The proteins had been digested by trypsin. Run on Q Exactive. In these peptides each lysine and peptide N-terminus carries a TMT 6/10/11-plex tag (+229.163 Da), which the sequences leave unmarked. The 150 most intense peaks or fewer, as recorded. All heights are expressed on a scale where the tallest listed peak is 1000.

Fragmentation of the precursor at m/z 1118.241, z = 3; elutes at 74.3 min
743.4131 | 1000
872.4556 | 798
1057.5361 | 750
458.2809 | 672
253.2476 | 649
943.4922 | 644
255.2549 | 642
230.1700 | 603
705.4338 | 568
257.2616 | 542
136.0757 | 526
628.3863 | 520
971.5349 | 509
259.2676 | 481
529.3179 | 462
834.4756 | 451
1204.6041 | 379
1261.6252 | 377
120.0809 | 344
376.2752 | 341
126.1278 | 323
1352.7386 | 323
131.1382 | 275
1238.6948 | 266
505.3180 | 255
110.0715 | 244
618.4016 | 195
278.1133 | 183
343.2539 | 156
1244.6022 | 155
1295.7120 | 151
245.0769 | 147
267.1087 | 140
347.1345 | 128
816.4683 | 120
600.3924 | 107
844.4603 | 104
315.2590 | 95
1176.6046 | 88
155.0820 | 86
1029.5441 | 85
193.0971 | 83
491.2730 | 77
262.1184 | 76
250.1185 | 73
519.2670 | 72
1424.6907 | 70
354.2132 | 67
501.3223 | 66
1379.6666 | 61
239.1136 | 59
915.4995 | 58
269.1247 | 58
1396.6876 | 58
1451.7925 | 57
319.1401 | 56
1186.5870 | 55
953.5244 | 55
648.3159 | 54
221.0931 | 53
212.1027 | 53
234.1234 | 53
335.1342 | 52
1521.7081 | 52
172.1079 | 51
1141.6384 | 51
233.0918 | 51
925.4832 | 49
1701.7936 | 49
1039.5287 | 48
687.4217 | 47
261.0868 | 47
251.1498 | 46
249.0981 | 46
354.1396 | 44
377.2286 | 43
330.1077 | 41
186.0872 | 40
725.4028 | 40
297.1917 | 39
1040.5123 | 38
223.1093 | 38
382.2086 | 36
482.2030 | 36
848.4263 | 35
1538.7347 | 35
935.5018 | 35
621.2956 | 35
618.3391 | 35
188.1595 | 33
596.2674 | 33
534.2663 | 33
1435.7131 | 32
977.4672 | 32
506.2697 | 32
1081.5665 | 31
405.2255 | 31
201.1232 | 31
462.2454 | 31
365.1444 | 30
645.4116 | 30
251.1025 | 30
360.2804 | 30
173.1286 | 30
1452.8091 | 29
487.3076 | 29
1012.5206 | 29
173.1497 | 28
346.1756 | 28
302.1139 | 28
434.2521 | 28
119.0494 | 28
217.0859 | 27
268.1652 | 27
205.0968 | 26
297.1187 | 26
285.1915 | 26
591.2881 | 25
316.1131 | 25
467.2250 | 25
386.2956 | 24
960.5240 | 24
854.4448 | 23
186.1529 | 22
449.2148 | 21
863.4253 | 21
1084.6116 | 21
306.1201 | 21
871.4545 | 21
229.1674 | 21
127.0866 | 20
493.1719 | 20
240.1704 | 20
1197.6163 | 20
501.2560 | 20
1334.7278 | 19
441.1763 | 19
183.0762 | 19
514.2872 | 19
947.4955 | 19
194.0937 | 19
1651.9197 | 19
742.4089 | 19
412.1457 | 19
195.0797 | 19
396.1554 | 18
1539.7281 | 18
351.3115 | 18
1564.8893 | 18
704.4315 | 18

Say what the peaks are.
* 743.4131 = b5
* 872.4556 = b6
* 1057.5361 = b8
* 458.2809 = b2
* 943.4922 = b7
* 230.1700 = whole tag
* 705.4338 = y4
* 136.0757 = Imm-Y
* 628.3863 = b4
* 971.5349 = y6
* 529.3179 = b3
* 834.4756 = y5
* 1204.6041 = b9
* 1261.6252 = b10
* 120.0809 = Imm-F
* 376.2752 = y1
* 126.1278 = tag reporter
* 1352.7386 = y11
* 131.1382 = tag reporter
* 1238.6948 = y9
* 505.3180 = y2
* 110.0715 = Imm-H
* 618.4016 = y3
* 278.1133 = internal YN
* 343.2539 = b1
* 1244.6022 = b10-17
* 1295.7120 = y10
* 245.0769 = internal DE
* 267.1087 = internal HE
* 347.1345 = internal NYS-18
* 816.4683 = y5-18
* 600.3924 = y3-18
* 844.4603 = a6
* 315.2590 = a1
* 1176.6046 = a9
* 155.0820 = internal GP
* 1029.5441 = a8
* 193.0971 = internal GY-28
* 262.1184 = internal NF
* 250.1185 = internal YN-28
* 1424.6907 = b11
* 501.3223 = a3
* 239.1136 = internal HE-28
* 915.4995 = a7
* 269.1247 = internal GGPG
* 1396.6876 = a11
* 1451.7925 = y12
* 319.1401 = internal NFG
* 1186.5870 = b9-18
* 953.5244 = y6-18
* 221.0931 = internal GY
* 212.1027 = internal GGP
* 234.1234 = internal NF-28
* 335.1342 = internal GYN
* 1521.7081 = b12-17
* 1141.6384 = y8
* 233.0918 = internal YS-18
* 925.4832 = b7-18
* 1701.7936 = b13
* 1039.5287 = b8-18
* 687.4217 = y4-18
* 251.1498 = internal LH
* 249.0981 = internal HE-18
* 354.1396 = internal HES
* 186.0872 = internal AN
* 725.4028 = b5-18
* 1040.5123 = b8-17
* 223.1093 = internal YS-28
* 482.2030 = internal NFGY
* 1538.7347 = b12
* 621.2956 = internal PGLHES
* 534.2663 = internal PGLHE
* 405.2255 = internal PGLH
* 201.1232 = internal SL
* 365.1444 = internal NYS
* 251.1025 = internal YS
* 173.1286 = internal SL-28
* 487.3076 = y2-18
* 268.1652 = internal PGL
* 205.0968 = internal FG
* 316.1131 = internal DEA
* 467.2250 = internal LHES
* 854.4448 = b6-18
* 1084.6116 = y7
* 127.0866 = internal GP-28
* 1334.7278 = y11-18
* 441.1763 = internal YNY
* 1651.9197 = y14
* 1539.7281 = b12 isotope
* 1564.8893 = y13

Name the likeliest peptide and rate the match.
{"LDAVDEANFGYNYSLVGGPGLHESLEK": "99%"}

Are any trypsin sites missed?
No, none.